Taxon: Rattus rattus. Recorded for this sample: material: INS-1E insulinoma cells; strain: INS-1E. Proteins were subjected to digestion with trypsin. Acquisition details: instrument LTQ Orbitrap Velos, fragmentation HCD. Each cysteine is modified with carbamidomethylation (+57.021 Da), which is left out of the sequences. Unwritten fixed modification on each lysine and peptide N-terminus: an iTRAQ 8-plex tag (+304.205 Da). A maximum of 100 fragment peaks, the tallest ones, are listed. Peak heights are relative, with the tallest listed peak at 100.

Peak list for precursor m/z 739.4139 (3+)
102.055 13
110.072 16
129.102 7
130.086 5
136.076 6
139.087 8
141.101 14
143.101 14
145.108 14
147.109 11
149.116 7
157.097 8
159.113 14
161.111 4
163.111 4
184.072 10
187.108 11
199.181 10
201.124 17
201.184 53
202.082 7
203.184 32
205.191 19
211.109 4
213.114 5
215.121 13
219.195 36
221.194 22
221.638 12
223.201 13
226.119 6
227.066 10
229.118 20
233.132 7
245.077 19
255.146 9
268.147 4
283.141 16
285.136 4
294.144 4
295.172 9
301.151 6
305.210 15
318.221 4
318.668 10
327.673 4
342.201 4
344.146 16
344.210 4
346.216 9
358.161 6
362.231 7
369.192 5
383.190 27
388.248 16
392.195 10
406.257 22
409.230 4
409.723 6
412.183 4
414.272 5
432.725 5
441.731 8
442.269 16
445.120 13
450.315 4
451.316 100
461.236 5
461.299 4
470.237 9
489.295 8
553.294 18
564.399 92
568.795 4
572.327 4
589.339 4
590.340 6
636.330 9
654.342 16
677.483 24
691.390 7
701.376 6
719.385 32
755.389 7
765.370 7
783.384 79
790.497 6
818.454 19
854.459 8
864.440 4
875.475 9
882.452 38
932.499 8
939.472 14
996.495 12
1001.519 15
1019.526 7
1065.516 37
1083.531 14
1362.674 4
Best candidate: TM[Oxidation]TEVGGSVEDLILK
Reliability: 99%
Modified residues: oxidation on M2 | Intensity explained: 49% | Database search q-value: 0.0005 | From protein: Cathepsin D (Ctsd, P24268) | Measured neutral mass: 2215.220 Da | Order taken from the database: V9-L12
Marked peaks:
102.055 → Imm-E
184.072 → int. GGS-18
202.082 → int. GGS
301.151 → int. VGGS
305.210 → cleaved tag
342.201 → int. DLI
344.146 → int. VED
358.161 → int. EDL
406.257 → b1
451.316 → y1
489.295 → b2-64
553.294 → b2
564.399 → y2
590.340 → b3-64
636.330 → b3-18
654.342 → b3
677.483 → y3
719.385 → b4-64
755.389 → a4
765.370 → b4-18
783.384 → b4
818.454 → b5-64
854.459 → a5
864.440 → b5-18
875.475 → b6-64
882.452 → b5
932.499 → b7-64
939.472 → b6
996.495 → b7
1019.526 → b8-64
1065.516 → b8-18
1083.531 → b8
1362.674 → b11-64